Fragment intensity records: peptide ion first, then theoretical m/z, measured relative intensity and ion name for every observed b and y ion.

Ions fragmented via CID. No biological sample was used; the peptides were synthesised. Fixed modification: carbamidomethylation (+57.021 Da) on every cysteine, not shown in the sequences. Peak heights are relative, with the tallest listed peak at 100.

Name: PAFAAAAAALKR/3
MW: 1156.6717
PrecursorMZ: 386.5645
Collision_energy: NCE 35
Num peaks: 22
169.0972 13 b(2)
175.1190 4 y(1)
244.1712 6 y(4)++
279.6897 9 y(5)++
303.2139 6 y(2)
315.2083 12 y(6)++
316.1656 8 b(3)
350.7269 10 y(7)++
416.2980 10 y(3)
421.7640 18 y(9)++
458.2398 6 b(5)
487.3351 21 y(4)
495.2982 100 y(10)++
529.2769 10 b(6)
530.8167 47 y(11)++
558.3722 13 y(5)
600.3140 8 b(7)
629.4093 8 y(6)
671.3511 2 b(8)
700.4464 5 y(7)
742.3882 1 b(9)
771.4835 3 y(8)

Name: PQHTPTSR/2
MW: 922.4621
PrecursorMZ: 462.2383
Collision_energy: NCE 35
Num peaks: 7
175.1190 4 y(1)
226.1186 46 b(2)
349.6826 41 y(6)++
363.1987 16 y(3)
413.7119 7 y(7)++
561.2780 37 b(5)
698.3580 100 y(6)

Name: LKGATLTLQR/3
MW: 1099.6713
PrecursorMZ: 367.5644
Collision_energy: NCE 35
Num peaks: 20
175.1190 11 y(1)
185.6261 18 b(4)++
208.6344 21 y(3)++
236.1499 2 b(5)++
242.1863 16 b(2)
259.1583 100 y(4)++
292.6920 64 b(6)++
303.1775 62 y(2)
315.7003 11 y(5)++
343.2158 61 b(7)++
399.7578 25 b(8)++
416.2616 79 y(3)
430.2534 11 y(8)++
463.7871 13 b(9)++
471.2926 13 b(5)
494.3009 24 y(9)++
517.3093 77 y(4)
584.3766 44 b(6)
630.3933 19 y(5)
685.4243 12 b(7)

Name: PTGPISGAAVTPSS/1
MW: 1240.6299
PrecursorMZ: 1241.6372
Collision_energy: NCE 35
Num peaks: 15
466.2660 15 b(5)
553.2980 5 b(6)
610.3195 4 b(7)
632.3250 1 y(7)
681.3566 11 b(8)
689.3464 2 y(8)
752.3937 20 b(9)
776.3785 4 y(9)
851.4622 62 b(10)
952.5098 100 b(11)
986.5153 4 y(11)
1043.5367 10 y(12)
1049.5626 3 b(12)
1136.5946 11 b(13)
1144.5845 1 y(13)

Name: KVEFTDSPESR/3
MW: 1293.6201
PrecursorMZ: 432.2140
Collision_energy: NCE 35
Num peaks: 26
175.1190 3 y(1)
196.1004 1 y(3)++
228.1707 4 b(2)
244.6268 100 y(4)++
262.1510 18 y(2)
288.1428 38 y(5)++
303.1683 11 b(5)++
345.6563 9 y(6)++
357.2133 16 b(3)
360.6818 10 b(6)++
391.1936 33 y(3)
396.1801 3 y(7)++
404.1978 85 b(7)++
452.7242 4 b(8)++
469.7143 6 y(8)++
488.2463 72 y(4)
504.2816 18 b(4)
517.2455 4 b(9)++
534.2357 2 y(9)++
560.7615 1 b(10)++
575.2784 22 y(5)
583.7698 3 y(10)++
605.3293 13 b(5)
690.3053 7 y(6)
720.3563 27 b(6)
807.3883 33 b(7)

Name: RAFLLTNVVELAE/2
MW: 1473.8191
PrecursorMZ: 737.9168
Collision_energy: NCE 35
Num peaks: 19
219.0975 1 y(2)
332.1816 3 y(3)
458.2742 2 b(8)++
461.2242 4 y(4)
488.2980 2 b(4)
507.8084 4 b(9)++
560.2926 3 y(5)
572.3297 36 b(10)++
601.3820 5 b(5)
628.8717 43 b(11)++
664.3903 100 b(12)++
702.4297 2 b(6)
816.4727 2 b(7)
874.4517 2 y(8)
915.5411 10 b(8)
987.5357 1 y(9)
1014.6095 13 b(9)
1143.6521 19 b(10)
1256.7361 9 b(11)

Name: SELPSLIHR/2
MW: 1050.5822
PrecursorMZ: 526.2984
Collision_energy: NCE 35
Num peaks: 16
175.1190 2 y(1)
217.0819 31 b(2)
312.1779 8 y(2)
313.1927 2 y(5)++
330.1660 15 b(3)
361.7190 47 y(6)++
418.2610 67 y(7)++
425.2619 7 y(3)
427.2187 1 b(4)
538.3460 3 y(4)
625.3780 6 y(5)
627.3348 2 b(6)
722.4308 100 y(6)
740.4189 3 b(7)
835.5148 7 y(7)
877.4778 4 b(8)

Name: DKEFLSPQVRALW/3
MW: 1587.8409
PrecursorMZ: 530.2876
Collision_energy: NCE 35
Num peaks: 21
205.0972 11 y(1)
318.1812 2 y(2)
322.6976 1 y(5)++
360.6818 3 b(6)++
409.2082 1 b(7)++
435.2532 35 y(7)++
473.2375 5 b(8)++
478.7693 18 y(8)++
520.2402 1 b(4)
545.3195 4 y(4)
600.8222 5 b(10)++
608.8455 1 y(10)++
633.3243 10 b(5)
636.3408 5 b(11)++
644.3879 9 y(5)
673.3668 2 y(11)++
692.8828 100 b(12)++
720.3563 18 b(6)
772.4464 2 y(6)
869.4992 2 y(7)
945.4677 1 b(8)

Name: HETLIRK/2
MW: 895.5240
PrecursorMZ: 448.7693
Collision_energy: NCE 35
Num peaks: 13
147.1128 4 y(1)
267.1088 59 b(2)
303.2139 4 y(2)
368.1565 6 b(3)
375.7165 49 b(6)++
380.2398 6 y(6)++
416.2980 9 y(3)
481.2405 4 b(4)
529.3820 13 y(4)
594.3246 5 b(5)
630.4297 100 y(5)
750.4257 10 b(6)
759.4723 43 y(6)

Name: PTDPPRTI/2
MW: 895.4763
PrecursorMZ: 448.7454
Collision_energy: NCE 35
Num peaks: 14
199.1077 12 b(2)
233.1496 2 y(2)
292.1818 5 y(5)++
314.1347 50 b(3)
332.6743 3 b(6)++
349.6952 54 y(6)++
383.1981 2 b(7)++
400.2191 1 y(7)++
411.1874 2 b(4)
486.3035 3 y(4)
583.3562 100 y(5)
698.3832 25 y(6)
765.3890 2 b(7)
799.4308 6 y(7)